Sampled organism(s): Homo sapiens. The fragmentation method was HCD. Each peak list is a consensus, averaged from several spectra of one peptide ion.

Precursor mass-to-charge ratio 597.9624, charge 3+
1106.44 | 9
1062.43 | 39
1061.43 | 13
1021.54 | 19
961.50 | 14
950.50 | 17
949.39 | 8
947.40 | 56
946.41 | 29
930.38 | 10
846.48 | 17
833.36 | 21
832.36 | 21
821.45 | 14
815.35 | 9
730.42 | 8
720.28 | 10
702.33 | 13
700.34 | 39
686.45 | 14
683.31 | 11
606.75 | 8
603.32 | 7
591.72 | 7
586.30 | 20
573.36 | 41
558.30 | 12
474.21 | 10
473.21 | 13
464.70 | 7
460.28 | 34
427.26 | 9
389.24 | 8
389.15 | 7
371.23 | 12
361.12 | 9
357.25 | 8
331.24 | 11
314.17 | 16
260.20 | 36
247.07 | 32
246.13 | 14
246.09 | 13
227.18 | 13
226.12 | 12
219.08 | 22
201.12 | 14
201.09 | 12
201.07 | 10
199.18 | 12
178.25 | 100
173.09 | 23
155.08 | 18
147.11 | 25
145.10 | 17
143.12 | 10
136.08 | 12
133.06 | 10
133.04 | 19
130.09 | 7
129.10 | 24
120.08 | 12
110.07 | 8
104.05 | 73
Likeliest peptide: NSRDLNMDC(+57.02)IIAEIK
Confidence: very high
Elemental formula: C73H126N22O26S2 | Order not shown by the fragments: N1-D4
What each peak is:
1106.44 | 9 <b9>
1062.43 | 39 <?>
1061.43 | 13 <?>
1021.54 | 19 <?>
961.50 | 14 <y8>
950.50 | 17 <?>
949.39 | 8 <?>
947.40 | 56 <?>
946.41 | 29 <b8>
930.38 | 10 <?>
846.48 | 17 <y7>
833.36 | 21 <?>
832.36 | 21 <?>
821.45 | 14 <?>
815.35 | 9 <?>
730.42 | 8 <?>
720.28 | 10 <?>
702.33 | 13 <b12++>
700.34 | 39 <b6>
686.45 | 14 <y6>
683.31 | 11 <b6-NH3>
606.75 | 8 <?>
603.32 | 7 <?>
591.72 | 7 <?>
586.30 | 20 <b5>
573.36 | 41 <y5>
558.30 | 12 <a5>
474.21 | 10 <int. DLNM>
473.21 | 13 <b4>
464.70 | 7 <b8-H2O++>
460.28 | 34 <y4>
427.26 | 9 <int. IIAE>
389.24 | 8 <y3>
389.15 | 7 <int. DC(+57.02)I>
371.23 | 12 <y3-H2O>
361.12 | 9 <int. NMD>
357.25 | 8 <?>
331.24 | 11 <?>
314.17 | 16 <int. IAE>
260.20 | 36 <y2>
247.07 | 32 <?>
246.13 | 14 <?>
246.09 | 13 <?>
227.18 | 13 <?>
226.12 | 12 <?>
219.08 | 22 <?>
201.12 | 14 <?>
201.09 | 12 <?>
201.07 | 10 <?>
199.18 | 12 <?>
178.25 | 100 <?>
173.09 | 23 <?>
155.08 | 18 <?>
147.11 | 25 <y1>
145.10 | 17 <?>
143.12 | 10 <?>
136.08 | 12 <?>
133.06 | 10 <?>
133.04 | 19 <C(cam) immonium>
130.09 | 7 <y1-NH3>
129.10 | 24 <y1-H2O>
120.08 | 12 <?>
110.07 | 8 <?>
104.05 | 73 <M immonium>